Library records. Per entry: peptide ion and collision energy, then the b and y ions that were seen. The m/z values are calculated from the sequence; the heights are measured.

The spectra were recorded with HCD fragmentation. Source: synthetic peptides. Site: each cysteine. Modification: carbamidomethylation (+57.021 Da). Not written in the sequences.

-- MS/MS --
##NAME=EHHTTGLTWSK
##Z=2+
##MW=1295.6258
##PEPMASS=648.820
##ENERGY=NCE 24
# Mass,Intensity (%),Annotation
147.113,7,y1
234.145,15,y2
267.109,87,b2
404.168,28,b3
420.224,11,y3
505.215,3,b4
515.769,48,y9^2
521.272,9,y4
584.299,35,y10^2
691.377,10,y6
776.369,4,b7
792.425,22,y7
877.416,4,b8
893.473,42,y8
1030.532,100,y9
1063.496,4,b9

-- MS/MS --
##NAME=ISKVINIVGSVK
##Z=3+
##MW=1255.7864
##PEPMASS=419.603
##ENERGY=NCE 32
# Mass,Intensity (%),Annotation
147.113,62,y1
201.123,21,b2
245.155,5,y5^2
246.181,13,y2
328.211,11,b6^2
329.218,6,b3
333.213,5,y3
390.235,100,y4
428.287,17,b4
489.303,82,y5
528.842,11,y10^2
541.371,8,b5
572.358,34,y11^2
602.387,21,y6
655.414,34,b6
716.430,25,y7
768.498,18,b7
829.514,36,y8
928.583,38,y9

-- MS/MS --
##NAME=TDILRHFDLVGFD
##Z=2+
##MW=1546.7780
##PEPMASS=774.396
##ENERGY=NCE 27
# Mass,Intensity (%),Annotation
134.045,4,y1
217.082,4,b2
281.113,13,y2
330.166,3,b3
338.135,9,y3
437.203,16,y4
499.756,67,b8^2
556.298,100,b9^2
599.351,7,b5
605.833,52,b10^2
634.343,89,b11^2
666.359,8,y11^2
707.878,24,b12^2
736.410,6,b6
883.478,7,b7
949.441,3,y8
998.505,13,b8
1111.589,19,b9
1210.658,18,b10
1267.679,13,b11

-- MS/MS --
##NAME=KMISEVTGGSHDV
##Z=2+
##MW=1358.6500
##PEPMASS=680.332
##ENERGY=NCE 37
# Mass,Intensity (%),Annotation
260.143,37,b2
370.172,100,y3
373.227,38,b3
457.204,25,y4
514.226,15,y5
571.247,52,y6
672.295,89,y7
771.363,45,y8
987.438,74,y10
990.492,12,b10
1100.522,37,y11
1231.562,14,y12

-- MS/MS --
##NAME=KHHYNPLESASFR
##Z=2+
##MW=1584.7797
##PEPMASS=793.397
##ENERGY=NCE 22
# Mass,Intensity (%),Annotation
175.119,2,y1
266.161,19,b2
403.220,7,b3
567.289,3,y5
660.820,33,y11^2
680.326,3,b5
729.350,100,y12^2
906.468,9,y8
1020.511,9,y9
1183.574,12,y10
1320.633,19,y11

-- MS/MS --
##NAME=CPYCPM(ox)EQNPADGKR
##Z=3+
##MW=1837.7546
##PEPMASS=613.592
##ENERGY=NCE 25
# Mass,Intensity (%),Annotation
175.119,5,y1
322.180,53,y6^2
360.235,17,y3
379.201,8,y7^2
421.154,22,b3
475.262,6,y4
507.752,39,y9^2
581.185,40,b4
629.796,66,y11^2
643.352,100,y6
709.811,30,y12^2
757.395,34,y7
791.343,46,y13^2
825.273,17,b6
839.869,9,y14^2
954.315,19,b7
1014.496,37,y9
1196.417,7,b9

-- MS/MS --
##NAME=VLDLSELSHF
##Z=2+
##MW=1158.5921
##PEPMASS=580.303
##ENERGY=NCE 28
# Mass,Intensity (%),Annotation
166.086,3,y1
213.160,53,b2
303.145,16,y2
328.187,54,b3
360.172,1,y6^2
390.177,14,y3
416.714,1,y7^2
441.271,4,b4
474.227,1,y8^2
497.764,1,b9^2
503.261,10,y4
528.303,2,b5
530.769,4,y9^2
632.304,12,y5
657.345,1,b6
719.336,46,y6
770.429,1,b7
832.420,23,y7
947.447,100,y8
994.520,1,b9
1060.531,15,y9

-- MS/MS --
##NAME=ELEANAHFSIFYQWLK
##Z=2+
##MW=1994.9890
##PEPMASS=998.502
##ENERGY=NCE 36
# Mass,Intensity (%),Annotation
147.113,93,y1
243.134,63,b2
260.197,100,y2
372.177,21,b3
446.276,72,y3
574.335,20,y4
628.294,27,b6
765.353,52,b7
912.421,54,b8
999.453,70,b9
1084.583,60,y8
1112.537,28,b10
1231.651,31,y9
1259.605,69,b11